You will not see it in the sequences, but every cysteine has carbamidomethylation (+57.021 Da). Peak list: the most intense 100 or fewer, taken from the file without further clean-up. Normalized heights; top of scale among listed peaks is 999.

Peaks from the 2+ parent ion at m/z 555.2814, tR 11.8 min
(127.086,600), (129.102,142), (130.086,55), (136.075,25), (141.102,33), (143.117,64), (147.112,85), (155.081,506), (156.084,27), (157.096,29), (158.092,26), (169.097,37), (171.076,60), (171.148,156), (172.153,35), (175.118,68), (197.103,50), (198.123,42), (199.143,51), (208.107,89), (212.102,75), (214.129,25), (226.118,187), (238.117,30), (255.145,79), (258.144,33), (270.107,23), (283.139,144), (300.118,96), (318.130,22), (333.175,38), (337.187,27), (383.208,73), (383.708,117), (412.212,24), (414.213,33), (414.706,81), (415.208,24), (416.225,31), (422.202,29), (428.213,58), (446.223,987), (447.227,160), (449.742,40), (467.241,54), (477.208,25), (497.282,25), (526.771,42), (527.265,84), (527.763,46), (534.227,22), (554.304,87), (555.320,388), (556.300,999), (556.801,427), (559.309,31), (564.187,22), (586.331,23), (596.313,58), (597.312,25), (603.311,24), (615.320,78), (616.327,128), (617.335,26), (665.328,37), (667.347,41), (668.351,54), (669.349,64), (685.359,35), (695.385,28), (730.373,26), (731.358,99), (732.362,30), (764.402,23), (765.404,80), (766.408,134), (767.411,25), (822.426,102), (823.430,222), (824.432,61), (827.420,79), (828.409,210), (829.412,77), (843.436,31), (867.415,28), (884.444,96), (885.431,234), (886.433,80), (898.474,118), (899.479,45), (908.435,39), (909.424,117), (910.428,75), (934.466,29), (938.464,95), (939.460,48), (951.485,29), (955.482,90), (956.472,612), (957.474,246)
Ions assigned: a2 (127.086) | y1-H2O (129.102) | y1-NH3 (130.086) | internal-PA-CO (141.102) | y1 (147.112) | b2 (155.081) | b2 isotope (156.084) | internal-PA (169.097) | internal-P(ox)G (171.076) | a3 (198.123) | b3-H2O (208.107) | internal-PN (212.102) | b3 (226.118) | a4 (255.145) | y2-H2O (258.144) | b4 (283.139) | internal-P(ox)GE (300.118) | y3 (333.175) | y8^2+ (414.213) | y4-H2O (428.213) | y4 (446.223) | y4 isotope (447.227) | b6-NH3 (477.208) | y11^2+ (526.771) | b7-NH3 (534.227) | y5 (559.309) | y6 (616.327) | y6 isotope (617.335) | y7 (730.373) | y8 (827.420) | y9-NH3 (867.415) | y9 (884.444) | y10 (955.482)
Assignment: GPAGPNGIP(ox)GEK - 0.90
Elemental formula: C47H76N14O17; Calculated monoisotopic mass: 1108.5513 Da; Error: -2.7 ppm; Bonds covered: 10 of 11; Source protein: Collagen alpha-1(III) chain (COL3A1, P02461); Protein's organism: Homo sapiens; Neutral mass: 1108.548 Da; Residues the ladder does not order: G10-E11

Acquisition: Digest: trypsin. Instrument used: LTQ Orbitrap Velos.